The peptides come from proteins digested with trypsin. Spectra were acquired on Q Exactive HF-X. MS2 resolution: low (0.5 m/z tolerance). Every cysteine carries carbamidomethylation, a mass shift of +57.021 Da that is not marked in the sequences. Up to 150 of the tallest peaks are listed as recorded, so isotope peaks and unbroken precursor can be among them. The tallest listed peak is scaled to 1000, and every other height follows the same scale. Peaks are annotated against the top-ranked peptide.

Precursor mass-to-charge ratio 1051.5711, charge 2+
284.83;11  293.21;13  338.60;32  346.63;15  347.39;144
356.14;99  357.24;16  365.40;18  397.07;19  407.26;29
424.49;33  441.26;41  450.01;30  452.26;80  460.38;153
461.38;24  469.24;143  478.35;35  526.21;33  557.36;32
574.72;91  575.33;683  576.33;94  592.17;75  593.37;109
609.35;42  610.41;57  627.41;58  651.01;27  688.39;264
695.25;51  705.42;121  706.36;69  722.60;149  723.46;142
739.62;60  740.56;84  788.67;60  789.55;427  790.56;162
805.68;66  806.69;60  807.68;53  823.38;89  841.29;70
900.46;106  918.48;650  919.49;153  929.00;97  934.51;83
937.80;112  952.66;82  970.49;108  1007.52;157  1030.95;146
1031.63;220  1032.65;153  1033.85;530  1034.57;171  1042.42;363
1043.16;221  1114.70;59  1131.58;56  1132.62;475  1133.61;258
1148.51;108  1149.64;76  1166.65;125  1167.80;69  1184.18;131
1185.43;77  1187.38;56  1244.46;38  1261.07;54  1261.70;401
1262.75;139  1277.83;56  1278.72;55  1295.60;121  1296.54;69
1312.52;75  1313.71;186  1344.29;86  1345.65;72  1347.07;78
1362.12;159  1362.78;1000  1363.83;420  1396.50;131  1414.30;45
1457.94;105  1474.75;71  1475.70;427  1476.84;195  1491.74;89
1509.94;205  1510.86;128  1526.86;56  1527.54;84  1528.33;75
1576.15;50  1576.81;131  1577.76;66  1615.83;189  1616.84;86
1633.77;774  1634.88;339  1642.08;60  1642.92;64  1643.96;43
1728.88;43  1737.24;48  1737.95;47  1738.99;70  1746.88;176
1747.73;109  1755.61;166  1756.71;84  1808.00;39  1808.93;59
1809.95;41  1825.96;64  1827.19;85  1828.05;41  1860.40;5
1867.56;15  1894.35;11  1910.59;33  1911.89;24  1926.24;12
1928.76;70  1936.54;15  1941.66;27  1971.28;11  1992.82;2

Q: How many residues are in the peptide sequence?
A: Residue count: 19.

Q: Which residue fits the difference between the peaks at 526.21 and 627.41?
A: A gap of 101.20 fits threonine (T), residue mass 101.05.

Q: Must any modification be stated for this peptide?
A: No modification to report.

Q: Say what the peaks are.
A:
- y3+ +ATR, 347.39
- y4+ +L, 460.38
- y5+ +D, 575.33
- y6+ +I, 688.39
- y7+ +T, 789.55
- y8+ +E, 918.48
- y9+ +L, 1031.63
- y10+ +T, 1132.62
- y11+ +E, 1261.70
- y12+ +T, 1362.78
- y13+ +L, 1475.70
- y14+ +T, 1576.81
- y15+ +G, 1633.77
- y16+ +I, 1746.88
- b3+ +LNQ, 356.14
- b4+ +I, 469.24
- b5+ +G, 526.21
- b6+ +T, 627.41
- b7+ +L, 740.56
- b8+ +T, 841.29
- b9+ +E, 970.49
- b12+ +TLE, 1313.71
- b17+, 1827.19
- y5-H2O+, 557.36
- y8-H2O+, 900.46
- y10-H2O+, 1114.70
- y12-NH3+, 1345.65
- y15-H2O+, 1615.83
- y16-H2O+, 1728.88
- b4-NH3+, 452.26
- b6-H2O+, 609.35
- b6-NH3+, 610.41
- b7-H2O+, 722.60
- b8-H2O+, 823.38
- b11-H2O+, 1166.65
- b12-H2O+, 1295.60
- b14-H2O+, 1509.94
- b16-H2O+, 1737.95
- b16-NH3+, 1738.99
- b17-H2O+, 1808.93
- a4+, 441.26
- p-H2O++, 1042.42
- b3+ isotope, 357.24
- y4+ isotope, 461.38
- y5+ isotope, 576.33
- y7+ isotope, 790.56
- y8+ isotope, 919.49
- y9+ isotope, 1032.65
- y10+ isotope, 1133.61
- b11-H2O+ isotope, 1167.80
- y11+ isotope, 1262.75
- y12+ isotope, 1363.83
- y13+ isotope, 1476.84
- y14+ isotope, 1577.76
- y15-H2O+ isotope, 1616.84
- y15+ isotope, 1634.88
- y16+ isotope, 1747.73
- b17+ isotope, 1828.05

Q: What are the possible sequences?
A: LNQIGTLTETLETIDLATR - 0.99

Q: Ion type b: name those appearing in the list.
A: b3, b4, b5, b6, b7, b8, b9, b12 and b17.

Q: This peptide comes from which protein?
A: Enolase (eno, B1XLD0, Picosynechococcus sp.), residues 341 to 359.